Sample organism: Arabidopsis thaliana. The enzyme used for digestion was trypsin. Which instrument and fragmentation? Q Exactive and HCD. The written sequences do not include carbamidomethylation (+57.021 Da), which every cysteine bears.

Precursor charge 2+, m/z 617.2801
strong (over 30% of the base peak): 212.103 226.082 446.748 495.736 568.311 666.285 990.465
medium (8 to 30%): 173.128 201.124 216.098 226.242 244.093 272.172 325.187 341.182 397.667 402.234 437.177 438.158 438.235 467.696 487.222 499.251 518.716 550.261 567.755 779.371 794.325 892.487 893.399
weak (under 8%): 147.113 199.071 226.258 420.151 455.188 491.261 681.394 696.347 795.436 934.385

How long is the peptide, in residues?
11 residues in total.

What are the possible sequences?
ENPNLPS[Phospho]PSAK
ID confidence: 98%
Other candidates: none found

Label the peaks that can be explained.
495.736 -> y9²⁺, 666.285 -> y6, 568.311 -> y6-H3PO4, 990.465 -> y9, 212.103 -> int(NP), 226.082 -> b2-H2O, 446.748 -> y9-H3PO4²⁺, 244.093 -> b2, 437.177 -> b4-H2O, 892.487 -> y9-H3PO4, 325.187 -> int(PNL), 402.234 -> y4, 779.371 -> y7, 201.124 -> y2-NH3, 550.261 -> b5-H2O, 438.158 -> b4-NH3, 487.222 -> y9-NH3²⁺, 216.098 -> a2, 681.394 -> y7-H3PO4, 147.113 -> y1, 795.436 -> y8-H3PO4, 455.188 -> b4